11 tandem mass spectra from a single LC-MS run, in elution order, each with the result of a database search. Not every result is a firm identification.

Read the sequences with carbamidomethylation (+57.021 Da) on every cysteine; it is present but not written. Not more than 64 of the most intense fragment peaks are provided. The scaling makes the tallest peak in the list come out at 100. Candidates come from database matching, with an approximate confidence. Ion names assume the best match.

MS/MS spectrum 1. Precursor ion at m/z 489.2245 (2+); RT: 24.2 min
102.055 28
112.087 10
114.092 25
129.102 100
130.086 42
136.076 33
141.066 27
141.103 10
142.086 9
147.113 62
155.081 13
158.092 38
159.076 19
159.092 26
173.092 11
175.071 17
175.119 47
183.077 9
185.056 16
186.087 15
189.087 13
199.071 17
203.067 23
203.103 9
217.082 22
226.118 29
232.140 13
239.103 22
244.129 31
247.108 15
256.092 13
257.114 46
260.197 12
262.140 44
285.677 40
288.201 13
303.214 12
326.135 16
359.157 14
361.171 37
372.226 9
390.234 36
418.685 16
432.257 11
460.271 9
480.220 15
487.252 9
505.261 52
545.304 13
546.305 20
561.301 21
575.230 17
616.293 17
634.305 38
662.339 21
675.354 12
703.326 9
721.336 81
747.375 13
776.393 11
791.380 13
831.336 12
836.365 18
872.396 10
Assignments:
* 147.113 = y1 +K
* 262.140 = y2 +D
* 390.234 = y3 +K
* 505.261 = y4 +D
* 634.305 = y5 +E
* 721.336 = y6 +S
* 361.171 = y6^2+
* 836.365 = y7 +D
* 418.685 = y7^2+
* 142.086 = b1 +[Formyl]-L
* 257.114 = b2 +D
* 831.336 = b7
* 129.102 = y1-H2O
* 130.086 = y1-NH3
* 244.129 = y2-H2O
* 372.226 = y3-H2O
* 487.252 = y4-H2O
* 616.293 = y5-H2O
* 703.326 = y6-H2O
* 239.103 = b2-H2O
* 326.135 = b3-H2O
* 114.092 = a1
* 480.220 = parent-H2O^2+
* 175.071 = DS-CO internal
* 185.056 = DS-H2O internal
* 189.087 = SE-CO internal
* 199.071 = SE-H2O internal
* 203.067 = DS internal
* 217.082 = SE internal
* 359.157 = DKD internal
* 102.055 = imm. E
Best candidate: [Formyl]-LDSEDKDK [0.90]
Matched intensity: 60%
Backbone bonds with an ion: 7 of 7

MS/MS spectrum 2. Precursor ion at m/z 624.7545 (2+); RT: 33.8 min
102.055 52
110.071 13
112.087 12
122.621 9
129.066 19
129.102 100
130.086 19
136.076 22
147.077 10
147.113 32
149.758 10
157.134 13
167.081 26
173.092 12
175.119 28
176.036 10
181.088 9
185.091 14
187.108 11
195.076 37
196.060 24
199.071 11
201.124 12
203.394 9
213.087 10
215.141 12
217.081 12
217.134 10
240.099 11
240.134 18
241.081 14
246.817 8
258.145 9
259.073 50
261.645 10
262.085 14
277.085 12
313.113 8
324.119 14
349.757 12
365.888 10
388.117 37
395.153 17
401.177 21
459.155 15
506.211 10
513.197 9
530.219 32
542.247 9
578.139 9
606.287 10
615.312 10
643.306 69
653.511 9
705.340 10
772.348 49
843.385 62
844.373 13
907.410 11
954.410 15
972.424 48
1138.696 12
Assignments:
* 175.119 = y1 +R
* 401.177 = y3 +D[Dehydrated]E
* 530.219 = y4 +E
* 643.306 = y5 +L
* 772.348 = y6 +E
* 843.385 = y7 +A
* 972.424 = y8 +E
* 277.085 = b2 +EM[Oxidation]
* 513.197 = y4-NH3
* 954.410 = y8-H2O
* 213.087 = b2-CH4SO
* 259.073 = b2-H2O
* 388.117 = b3-H2O
* 459.155 = b4-H2O
* 102.055 = a1
* 112.087 = imm. R-NH3
Best candidate: EM[Oxidation]EAELED[Dehydrated]ER [0.70]; alternatively EM[Oxidation]EAELEDE[Dehydrated]R [0.15]

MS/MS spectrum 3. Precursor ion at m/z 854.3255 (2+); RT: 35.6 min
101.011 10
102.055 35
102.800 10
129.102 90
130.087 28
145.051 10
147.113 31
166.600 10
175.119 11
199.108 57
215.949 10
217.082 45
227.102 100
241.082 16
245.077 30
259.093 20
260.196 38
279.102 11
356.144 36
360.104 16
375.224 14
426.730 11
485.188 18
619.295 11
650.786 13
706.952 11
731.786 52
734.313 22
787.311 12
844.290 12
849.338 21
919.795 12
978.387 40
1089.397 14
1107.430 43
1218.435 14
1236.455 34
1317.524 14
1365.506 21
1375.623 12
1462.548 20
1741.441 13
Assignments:
* 147.113 = y1 +K
* 260.196 = y2 +L
* 375.224 = y3 +D
* 619.295 = y5 +ED
* 734.313 = y6 +D
* 849.338 = y7 +D
* 978.387 = y8 +E
* 1107.430 = y9 +E
* 1236.455 = y10 +E
* 1365.506 = y11 +E
* 1462.548 = y12 +P
* 731.786 = y12^2+
* 245.077 = b2 +DE
* 129.102 = y1-H2O
* 130.087 = y1-NH3
* 787.311 = y13-H2O^2+
* 217.082 = a2
* 199.108 = EP-CO internal
* 227.102 = EP internal
* 241.082 = EE-H2O internal
* 259.093 = EE internal
* 356.144 = EPE internal
* 360.104 = EDD internal
* 485.188 = EPEE internal
* 102.055 = imm. E
Best candidate: DEPEEEEDDEDDLK selected as M+1 [0.99]
Matched intensity: 81%
Backbone bonds with an ion: 11 of 13

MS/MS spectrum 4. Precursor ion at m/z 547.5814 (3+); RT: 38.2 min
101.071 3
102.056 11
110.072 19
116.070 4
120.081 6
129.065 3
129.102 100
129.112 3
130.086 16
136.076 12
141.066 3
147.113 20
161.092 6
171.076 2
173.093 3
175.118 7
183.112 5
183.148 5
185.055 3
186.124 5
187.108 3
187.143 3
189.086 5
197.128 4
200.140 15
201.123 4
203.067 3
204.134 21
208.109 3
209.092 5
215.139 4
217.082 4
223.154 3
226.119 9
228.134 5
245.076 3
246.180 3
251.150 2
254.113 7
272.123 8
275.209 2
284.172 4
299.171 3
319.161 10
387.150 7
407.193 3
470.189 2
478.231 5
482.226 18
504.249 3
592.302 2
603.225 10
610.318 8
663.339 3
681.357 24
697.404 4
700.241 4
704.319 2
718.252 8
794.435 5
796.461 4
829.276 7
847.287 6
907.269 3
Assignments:
* 147.113 = y1 +K
* 204.134 = y2 +G
* 319.161 = y3 +D
* 482.226 = y4 +Y
* 610.318 = y5 +K
* 681.357 = y6 +A
* 794.435 = y7 +I
* 272.123 = b2 +[Formyl]-KD
* 387.150 = b3 +D
* 603.225 = b5 +TD
* 718.252 = b6 +D
* 847.287 = b7 +E
* 130.086 = y1-NH3
* 186.124 = y2-H2O
* 187.108 = y2-NH3
* 663.339 = y6-H2O
* 254.113 = b2-H2O
* 470.189 = b4-H2O
* 700.241 = b6-H2O
* 829.276 = b7-H2O
* 129.102 = a1
* 189.086 = DT-CO internal
* 200.140 = AK internal
* 217.082 = DT internal
* 245.076 = DE internal
* 407.193 = KYD internal
* 478.231 = AKYD internal
* 102.056 = imm. E
* 136.076 = imm. Y
Best candidate: [Formyl]-KDDTDDEIAKYDGK [0.90]
Matched intensity: 70%
Backbone bonds with an ion: 11 of 13

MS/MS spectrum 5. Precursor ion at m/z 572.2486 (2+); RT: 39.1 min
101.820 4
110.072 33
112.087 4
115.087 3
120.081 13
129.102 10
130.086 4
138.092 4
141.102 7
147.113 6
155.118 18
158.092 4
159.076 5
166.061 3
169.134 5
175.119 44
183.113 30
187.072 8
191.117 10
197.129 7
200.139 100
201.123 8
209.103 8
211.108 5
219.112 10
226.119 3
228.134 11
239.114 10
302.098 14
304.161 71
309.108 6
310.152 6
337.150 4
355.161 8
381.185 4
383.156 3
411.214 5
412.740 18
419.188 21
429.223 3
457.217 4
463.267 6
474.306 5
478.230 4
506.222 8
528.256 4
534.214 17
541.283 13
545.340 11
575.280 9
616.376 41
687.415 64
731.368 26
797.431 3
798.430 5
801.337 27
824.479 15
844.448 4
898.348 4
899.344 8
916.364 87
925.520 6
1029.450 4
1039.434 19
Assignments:
* 175.119 = y1 +R
* 304.161 = y2 +E
* 419.188 = y3 +D
* 534.214 = y4 +D
* 801.337 = y7 +D[Dehydrated]GI
* 916.364 = y8 +D
* 1029.450 = y9 +L
* 228.134 = b2 +NL
* 158.092 = y1-NH3
* 898.348 = y8-H2O
* 899.344 = y8-NH3
* 506.222 = y9-H2O^2+
* 211.108 = b2-NH3
* 200.139 = a2
* 383.156 = LDD[Dehydrated]G internal
* 112.087 = imm. R-NH3
Best candidate: NLDD[Dehydrated]GIDDER [0.80]

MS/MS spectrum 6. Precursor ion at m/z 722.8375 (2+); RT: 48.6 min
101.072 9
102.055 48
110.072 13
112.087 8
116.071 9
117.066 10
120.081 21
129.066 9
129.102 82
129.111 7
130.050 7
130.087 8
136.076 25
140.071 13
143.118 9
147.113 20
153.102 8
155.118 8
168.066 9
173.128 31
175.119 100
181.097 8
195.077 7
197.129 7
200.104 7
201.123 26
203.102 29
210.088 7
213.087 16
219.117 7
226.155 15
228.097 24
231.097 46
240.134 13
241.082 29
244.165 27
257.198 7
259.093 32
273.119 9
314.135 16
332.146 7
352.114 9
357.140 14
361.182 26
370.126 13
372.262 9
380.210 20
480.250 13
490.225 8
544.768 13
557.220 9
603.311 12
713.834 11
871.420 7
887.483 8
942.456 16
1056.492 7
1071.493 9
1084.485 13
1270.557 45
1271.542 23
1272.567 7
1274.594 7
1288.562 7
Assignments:
* 175.119 = y1 +R
* 361.182 = y3 +AD
* 490.225 = y4 +E
* 603.311 = y5 +L
* 380.210 = y6^2+ +R
* 480.250 = y8^2+ +AE
* 544.768 = y9^2+ +E
* 228.097 = b2 +[Formyl]-AQ
* 357.140 = b3 +E
* 557.220 = b5 +EA
* 1084.485 = b9
* 1270.557 = b11 +AD
* 273.119 = y2-NH3
* 871.420 = y7-NH3
* 942.456 = y8-NH3
* 1071.493 = y9-NH3
* 210.088 = b2-H2O
* 200.104 = a2
* 1056.492 = a9
* 713.834 = parent-H2O^2+
* 101.072 = imm. Q
* 102.055 = imm. E
* 112.087 = imm. R-NH3
Best candidate: [Formyl]-AQEEAERLEADR [0.90]
Matched intensity: 40%
Backbone bonds with an ion: 9 of 11

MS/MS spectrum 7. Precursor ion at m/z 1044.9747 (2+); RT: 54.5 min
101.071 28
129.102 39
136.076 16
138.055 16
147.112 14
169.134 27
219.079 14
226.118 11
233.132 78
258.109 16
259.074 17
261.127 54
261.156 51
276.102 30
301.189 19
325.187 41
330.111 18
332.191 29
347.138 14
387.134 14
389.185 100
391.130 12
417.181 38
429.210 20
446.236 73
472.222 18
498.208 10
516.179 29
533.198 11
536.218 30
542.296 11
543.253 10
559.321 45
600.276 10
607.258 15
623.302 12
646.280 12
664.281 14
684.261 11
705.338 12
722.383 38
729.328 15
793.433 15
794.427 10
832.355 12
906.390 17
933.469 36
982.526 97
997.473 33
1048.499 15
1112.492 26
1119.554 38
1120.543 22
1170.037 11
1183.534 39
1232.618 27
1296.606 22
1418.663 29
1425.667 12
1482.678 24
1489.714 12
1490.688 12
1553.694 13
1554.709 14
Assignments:
* 147.112 = y1 +K
* 261.156 = y2 +N
* 332.191 = y3 +A
* 446.236 = y4 +N
* 559.321 = y5 +L
* 722.383 = y6 +Y
* 793.433 = y7 +A
* 997.473 = y9 +GM[Oxidation]
* 1112.492 = y10 +D
* 1183.534 = y11 +A
* 1296.606 = y12 +I
* 1425.667 = y13 +E
* 1482.678 = y14 +G
* 536.218 = b4
* 607.258 = b5 +A
* 664.281 = b6 +G
* 906.390 = b8 +EI
* 129.102 = y1-H2O
* 429.210 = y4-NH3
* 542.296 = y5-NH3
* 1048.499 = y10-CH4SO
* 1232.618 = y12-CH4SO
* 1489.714 = y15-CH4SO
* 646.280 = b6-H2O
* 258.109 = AGE internal
* 276.102 = GM[Oxidation]A internal
* 391.130 = ADGM[Oxidation] internal
* 101.071 = imm. Q
* 136.076 = imm. Y
Best candidate: MIQM[Dioxidation]AGEIADGM[Oxidation]AYLNANK [0.80]; alternatively M[Dioxidation]IQMAGEIADGM[Oxidation]AYLNANK [0.05]

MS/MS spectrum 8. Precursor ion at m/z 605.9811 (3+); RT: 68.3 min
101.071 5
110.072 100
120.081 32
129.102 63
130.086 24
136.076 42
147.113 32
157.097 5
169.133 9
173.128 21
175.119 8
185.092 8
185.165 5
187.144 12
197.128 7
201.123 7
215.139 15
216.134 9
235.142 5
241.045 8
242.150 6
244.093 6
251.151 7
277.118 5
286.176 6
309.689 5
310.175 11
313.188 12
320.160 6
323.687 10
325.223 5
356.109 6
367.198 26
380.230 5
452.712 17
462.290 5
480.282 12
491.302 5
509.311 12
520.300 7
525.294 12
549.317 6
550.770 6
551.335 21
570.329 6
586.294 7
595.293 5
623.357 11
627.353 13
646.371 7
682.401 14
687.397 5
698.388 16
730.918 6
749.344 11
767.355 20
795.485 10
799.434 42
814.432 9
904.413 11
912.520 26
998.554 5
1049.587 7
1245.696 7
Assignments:
* 147.113 = y1 +K
* 310.175 = y2 +Y
* 367.198 = y3 +G
* 480.282 = y4 +L
* 627.353 = y5 +F
* 698.388 = y6 +A
* 799.434 = y7 +T
* 912.520 = y8 +L
* 1049.587 = y9 +H
* 525.294 = y9^2+
* 1245.696 = y11 +PV
* 623.357 = y11^2+
* 687.397 = y12^2+ +K
* 730.918 = y13^2+ +S
* 356.109 = b3 +[Formyl]-DDP
* 767.355 = b7
* 904.413 = b8 +H
* 452.712 = b8^2+
* 595.293 = b11^2+ +LTA
* 129.102 = y1-H2O
* 130.086 = y1-NH3
* 241.045 = b2-H2O
* 277.118 = b5-H2O^2+
* 749.344 = b7-H2O
* 550.770 = b10-H2O^2+
* 586.294 = b11-H2O^2+
* 157.097 = PS-CO internal
* 169.133 = PV-CO internal
* 185.092 = PS internal
* 187.144 = LT-CO internal
* 197.128 = PV internal
* 215.139 = LT internal
* 216.134 = SK internal
* 251.151 = HL internal
* 286.176 = LTA internal
* 313.188 = PSK internal
* 320.160 = TAF internal
* 325.223 = KPV internal
* 509.311 = PSKPV internal
* 646.371 = PSKPVH internal
* 110.072 = imm. H
* 120.081 = imm. F
* 136.076 = imm. Y
Best candidate: [Formyl]-DDPSKPVHLTAFLGYK [0.85]
Matched intensity: 80%
Backbone bonds with an ion: 12 of 15

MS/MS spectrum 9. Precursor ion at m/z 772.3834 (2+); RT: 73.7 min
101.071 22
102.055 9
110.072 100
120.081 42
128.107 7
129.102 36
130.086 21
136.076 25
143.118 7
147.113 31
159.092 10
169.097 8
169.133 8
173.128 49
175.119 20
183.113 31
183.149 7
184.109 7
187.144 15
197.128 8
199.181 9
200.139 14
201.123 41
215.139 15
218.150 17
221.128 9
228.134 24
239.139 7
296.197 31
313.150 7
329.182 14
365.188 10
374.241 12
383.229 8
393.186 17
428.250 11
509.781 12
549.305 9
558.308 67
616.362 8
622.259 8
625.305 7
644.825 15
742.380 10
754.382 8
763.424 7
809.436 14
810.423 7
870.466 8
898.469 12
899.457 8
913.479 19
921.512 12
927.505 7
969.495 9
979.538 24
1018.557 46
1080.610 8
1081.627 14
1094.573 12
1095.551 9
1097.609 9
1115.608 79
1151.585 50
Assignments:
* 175.119 = y1 +R
* 625.305 = y4 +WYT
* 809.436 = y6 +AL
* 979.538 = y8 +GI
* 1094.573 = y9 +D
* 1151.585 = y10 +G
* 644.825 = y11^2+ +H
* 393.186 = b3 +[Formyl]-NLH
* 622.259 = b6 +GDG
* 228.134 = a2
* 110.072 = imm. H
* 136.076 = imm. Y
* 159.092 = imm. W
Best candidate: [Formyl]-NLHGDGIALWYTR [0.60]

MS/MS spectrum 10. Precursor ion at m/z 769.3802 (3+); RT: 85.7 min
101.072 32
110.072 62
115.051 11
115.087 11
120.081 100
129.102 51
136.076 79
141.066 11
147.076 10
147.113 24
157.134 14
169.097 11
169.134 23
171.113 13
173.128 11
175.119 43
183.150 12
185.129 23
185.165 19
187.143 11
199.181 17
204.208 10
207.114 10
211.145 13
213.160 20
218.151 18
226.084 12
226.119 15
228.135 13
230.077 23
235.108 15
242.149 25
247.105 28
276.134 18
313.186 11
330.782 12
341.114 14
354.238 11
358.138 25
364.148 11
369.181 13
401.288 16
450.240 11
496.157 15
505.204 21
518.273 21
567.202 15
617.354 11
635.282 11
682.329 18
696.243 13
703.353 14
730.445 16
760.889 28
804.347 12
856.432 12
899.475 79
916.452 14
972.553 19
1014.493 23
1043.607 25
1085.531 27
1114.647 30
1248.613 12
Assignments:
* 147.113 = y1 +K
* 218.151 = y2 +A
* 518.273 = y4 +HY
* 703.353 = y6 +NA
* 899.475 = y8 +PV
* 450.240 = y8^2+
* 1014.493 = y9 +D
* 1085.531 = y10 +A
* 1248.613 = y11 +Y
* 230.077 = b2 +NN[Deamidated]
* 358.138 = b3 +Q
* 505.204 = b4 +F
* 129.102 = y1-H2O
* 341.114 = b3-NH3
* 157.134 = AL-CO internal
* 185.129 = AL internal
* 207.114 = YA-CO internal
* 235.108 = YA internal
* 242.149 = LQ internal
* 276.134 = QF internal
* 313.186 = QAL internal
* 682.329 = PVNAHY internal
* 101.072 = imm. Q
* 110.072 = imm. H
* 120.081 = imm. F
* 136.076 = imm. Y
Best candidate: NN[Deamidated]QFQALLQYADPVNAHYAK [0.65]; alternatively N[Deamidated]NQFQALLQYADPVNAHYAK [0.30]

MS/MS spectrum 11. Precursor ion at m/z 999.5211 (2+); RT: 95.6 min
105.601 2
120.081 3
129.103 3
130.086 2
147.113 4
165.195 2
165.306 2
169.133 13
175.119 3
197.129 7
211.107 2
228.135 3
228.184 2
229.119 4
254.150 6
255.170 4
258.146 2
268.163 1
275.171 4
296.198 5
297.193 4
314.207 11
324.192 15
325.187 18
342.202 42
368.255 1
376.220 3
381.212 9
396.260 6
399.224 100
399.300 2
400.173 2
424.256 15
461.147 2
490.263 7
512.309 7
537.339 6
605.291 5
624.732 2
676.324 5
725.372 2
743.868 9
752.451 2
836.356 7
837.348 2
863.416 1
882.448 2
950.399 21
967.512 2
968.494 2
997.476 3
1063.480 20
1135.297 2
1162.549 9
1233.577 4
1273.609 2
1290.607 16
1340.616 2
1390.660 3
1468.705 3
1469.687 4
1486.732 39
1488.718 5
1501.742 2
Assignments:
* 147.113 = y1 +K
* 275.171 = y3 +GA
* 376.220 = y4 +T
* 490.263 = y5 +N
* 605.291 = y6 +D
* 676.324 = y7 +A
* 836.356 = y8 +C
* 950.399 = y9 +N
* 1063.480 = y10 +I
* 1162.549 = y11 +V
* 1233.577 = y12 +A
* 1290.607 = y13 +G
* 1486.732 = y15 +PV
* 743.868 = y15^2+
* 229.119 = b2 +[Formyl]-IS
* 342.202 = b3 +L
* 399.224 = b4 +G
* 512.309 = b5 +L
* 129.103 = y1-H2O
* 130.086 = y1-NH3
* 258.146 = y3-NH3
* 1468.705 = y15-H2O
* 1469.687 = y15-NH3
* 211.107 = b2-H2O
* 324.192 = b3-H2O
* 381.212 = b4-H2O
* 314.207 = a3
* 169.133 = PV-CO internal
* 197.129 = PV internal
* 228.135 = IN internal
* 254.150 = PVG internal
* 268.163 = GLP internal
* 325.187 = PVGA internal
* 424.256 = PVGAV internal
* 461.147 = NCAD internal
* 537.339 = PVGAVI internal
Best candidate: [Formyl]-ISLGLPVGAVINCADNTGAK [0.90]
Matched intensity: 86%
Backbone bonds with an ion: 16 of 19

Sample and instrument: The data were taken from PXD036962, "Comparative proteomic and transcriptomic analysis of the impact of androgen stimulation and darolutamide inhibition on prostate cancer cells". The origin of the sample is Homo sapiens. Androgen-sensitive VCaP prostate cancer cells were stimulated with the synthetic androgen R1881 and treated with the AR antagonist darolutamide, and profiled by label-free proteomics at two time points. The study compares protein responses with transcript responses to androgen stimulation and AR inhibition. Recorded for this sample: strain: VCaP; material: prostate cancer cell line. The protease used was trypsin. Instrument: Q Exactive Plus; fragmentation: HCD.